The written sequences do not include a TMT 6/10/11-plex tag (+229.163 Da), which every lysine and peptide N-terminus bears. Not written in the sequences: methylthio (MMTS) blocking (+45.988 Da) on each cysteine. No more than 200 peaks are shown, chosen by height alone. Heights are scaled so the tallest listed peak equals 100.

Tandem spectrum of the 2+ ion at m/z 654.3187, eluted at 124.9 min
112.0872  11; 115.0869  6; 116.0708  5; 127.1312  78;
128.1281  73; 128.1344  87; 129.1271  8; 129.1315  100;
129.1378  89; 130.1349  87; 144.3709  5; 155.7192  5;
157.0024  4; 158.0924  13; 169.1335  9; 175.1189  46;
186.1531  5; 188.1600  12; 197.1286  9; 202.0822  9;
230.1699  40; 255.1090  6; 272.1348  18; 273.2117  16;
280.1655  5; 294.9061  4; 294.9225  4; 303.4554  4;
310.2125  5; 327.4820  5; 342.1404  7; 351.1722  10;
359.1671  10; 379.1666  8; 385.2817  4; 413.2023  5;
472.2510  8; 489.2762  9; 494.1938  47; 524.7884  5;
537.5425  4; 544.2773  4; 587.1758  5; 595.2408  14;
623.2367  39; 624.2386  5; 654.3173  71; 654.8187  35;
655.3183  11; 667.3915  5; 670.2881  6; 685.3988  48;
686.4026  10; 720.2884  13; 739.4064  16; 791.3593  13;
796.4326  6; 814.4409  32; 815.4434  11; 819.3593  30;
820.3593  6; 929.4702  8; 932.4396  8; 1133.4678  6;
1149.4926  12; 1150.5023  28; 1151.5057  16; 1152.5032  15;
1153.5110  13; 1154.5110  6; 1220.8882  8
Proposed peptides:
1) CDEPVLSNR: secure, 99%
Mods: only the fixed ones
Molecular formula: C50[13C]4H91N14[15N]O18S2
Calculated monoisotopic mass: 1306.6212 Da
Mass error: +1.2 ppm
Share of listed intensity explained: 82%
Bonds covered: 7 of 8
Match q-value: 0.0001
Neutral mass: 1306.623 Da
Fragment matches: 112.0872 = Imm-R-NH3, 127.1312 = tag reporter, 128.1281 = tag reporter, 128.1344 = tag reporter, 129.1271 = tag reporter, 129.1315 = tag reporter, 129.1378 = tag reporter, 130.1349 = tag reporter, 158.0924 = y1-NH3+, 169.1335 = internal-PV-CO, 175.1189 = y1+, 197.1286 = internal-PV, 202.0822 = internal-SN, 230.1699 = tag ion, 272.1348 = y2-NH3+, 310.2125 = internal-PVL, 351.1722 = a1+, 359.1671 = y3-NH3+, 379.1666 = b1+, 472.2510 = y4-NH3+, 489.2762 = y4+, 494.1938 = b2+, 595.2408 = a3+, 623.2367 = b3+, 624.2386 = b3+ isotope, 654.3173 = p++, 654.8187 = p++ isotope, 655.3183 = p++ 2nd isotope, 667.3915 = y6-H2O+, 685.3988 = y6+, 686.4026 = y6+ isotope, 720.2884 = b4+, 791.3593 = a5+, 796.4326 = y7-H2O+, 814.4409 = y7+, 815.4434 = y7+ isotope, 819.3593 = b5+, 820.3593 = b5+ isotope, 929.4702 = y8+, 932.4396 = b6+

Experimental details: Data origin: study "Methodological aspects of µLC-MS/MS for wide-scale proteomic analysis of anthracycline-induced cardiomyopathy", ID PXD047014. Organism(s): Oryctolagus cuniculus. Sample conditions: strain: New Zealand White; material: left ventricular myocardium; tmt channels: daunorubicin-treated and saline control, 3 animals each. The digest was prepared with trypsin. Mass spectrometer: Q Exactive. Fragmentation method: HCD.